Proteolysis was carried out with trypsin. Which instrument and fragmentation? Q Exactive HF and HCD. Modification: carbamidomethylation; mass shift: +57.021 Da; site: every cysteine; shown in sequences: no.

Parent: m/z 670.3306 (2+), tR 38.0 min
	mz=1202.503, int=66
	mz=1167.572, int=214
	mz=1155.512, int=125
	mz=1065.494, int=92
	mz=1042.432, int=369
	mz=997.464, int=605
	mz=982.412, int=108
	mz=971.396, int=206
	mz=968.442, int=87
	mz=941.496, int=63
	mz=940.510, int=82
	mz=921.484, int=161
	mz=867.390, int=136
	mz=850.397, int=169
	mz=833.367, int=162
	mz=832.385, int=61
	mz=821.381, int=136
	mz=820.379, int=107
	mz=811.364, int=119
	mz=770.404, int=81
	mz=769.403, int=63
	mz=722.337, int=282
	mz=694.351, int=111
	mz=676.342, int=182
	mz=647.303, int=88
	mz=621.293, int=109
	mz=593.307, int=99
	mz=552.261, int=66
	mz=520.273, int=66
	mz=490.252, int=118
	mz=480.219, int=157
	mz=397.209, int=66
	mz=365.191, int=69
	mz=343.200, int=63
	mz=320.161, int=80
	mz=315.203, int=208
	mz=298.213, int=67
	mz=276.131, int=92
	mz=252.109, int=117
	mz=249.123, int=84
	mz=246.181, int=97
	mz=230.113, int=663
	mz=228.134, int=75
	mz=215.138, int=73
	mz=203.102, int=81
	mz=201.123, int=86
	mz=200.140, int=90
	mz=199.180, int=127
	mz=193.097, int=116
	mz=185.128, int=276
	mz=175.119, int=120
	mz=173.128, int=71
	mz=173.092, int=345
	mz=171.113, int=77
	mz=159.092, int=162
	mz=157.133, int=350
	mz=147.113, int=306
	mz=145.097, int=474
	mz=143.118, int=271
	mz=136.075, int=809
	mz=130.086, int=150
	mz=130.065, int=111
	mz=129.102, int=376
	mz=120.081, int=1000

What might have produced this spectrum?
TAGIFQTMDEVK [confident, 99%]

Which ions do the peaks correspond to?
120.081 Imm-F | 129.102 y1-H2O | 130.086 y1-NH3 | 143.118 int(GI-CO) | 145.097 a2 | 147.113 y1 | 171.113 int(GI) | 173.092 b2 | 230.113 b3 | 246.181 y2 | 315.203 a4 | 343.200 b4 | 490.252 y4 | 621.293 y5 | 722.337 y6 | 832.385 y7-H2O | 833.367 y7-NH3 | 997.464 y8 | 1167.572 y10

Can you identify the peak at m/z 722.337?
Ion y6 is the peak at m/z 722.337: the last 6 residues (TMDEVK), charge 1+.

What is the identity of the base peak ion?
The ion at m/z 120.081 is Imm-F, corresponding to the immonium ion of phenylalanine.

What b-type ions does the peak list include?
b2, b3 and b4.